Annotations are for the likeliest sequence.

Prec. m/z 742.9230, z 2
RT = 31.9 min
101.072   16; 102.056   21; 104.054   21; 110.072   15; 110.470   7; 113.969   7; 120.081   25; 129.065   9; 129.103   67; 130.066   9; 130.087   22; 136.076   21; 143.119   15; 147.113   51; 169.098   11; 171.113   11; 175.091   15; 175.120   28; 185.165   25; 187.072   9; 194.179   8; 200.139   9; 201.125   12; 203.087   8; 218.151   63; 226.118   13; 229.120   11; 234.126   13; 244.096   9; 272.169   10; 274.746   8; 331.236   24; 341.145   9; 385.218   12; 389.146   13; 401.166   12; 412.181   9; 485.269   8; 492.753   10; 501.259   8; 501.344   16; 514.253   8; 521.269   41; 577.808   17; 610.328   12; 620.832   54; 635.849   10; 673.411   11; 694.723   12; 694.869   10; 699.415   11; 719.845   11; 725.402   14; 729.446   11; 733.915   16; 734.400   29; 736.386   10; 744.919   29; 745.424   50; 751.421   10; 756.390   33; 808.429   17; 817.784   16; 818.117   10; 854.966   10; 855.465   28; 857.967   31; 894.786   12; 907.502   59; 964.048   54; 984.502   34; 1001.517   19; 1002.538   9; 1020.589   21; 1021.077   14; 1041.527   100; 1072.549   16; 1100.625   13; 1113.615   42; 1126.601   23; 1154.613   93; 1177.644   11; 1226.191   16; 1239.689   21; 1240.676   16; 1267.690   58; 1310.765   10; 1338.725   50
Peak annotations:
  102.056 Imm-E
  129.103 y1-H2O
  130.087 y1-NH3
  147.113 y1
  200.139 y2-H2O
  201.125 y2-NH3
  218.151 y2
  331.236 y3
  385.218 b3
  492.753 b8^2+
  501.344 y5
  514.253 b4
  521.269 b9^2+
  577.808 b10^2+
  610.328 b5-NH3
  729.446 y7
  733.915 prec-H2O^2+
  734.400 prec-NH3^2+
  756.390 b6
  855.465 b7
  984.502 b8
  1041.527 b9
  1100.625 y10
  1154.613 b10
  1267.690 b11
  1338.725 b12
First choice: RLDELEVEGLLAK
Certainty: almost certain
Molecular formula: C65H113N17O22; Precursor mass error: +4.6 ppm; Protein: Uncharacterized protein (SAMN02745219_03191, A0A1M6LMI8); Order taken from the database: R1-D3, L5-E6

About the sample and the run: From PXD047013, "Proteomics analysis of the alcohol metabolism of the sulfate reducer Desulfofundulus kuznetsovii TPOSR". The sample analysed here came from Desulfofundulus sp. TPOSR. Experimental condition: strain: TPOSR (DSM 110707); genome: GCF_011393055.1; material: cells; treatment: lactate (20 mM) as electron donor; time: mid-exponential phase. Peptides were produced with trypsin as the protease. Fragment spectra were generated by HCD and measured on Orbitrap Exploris 480.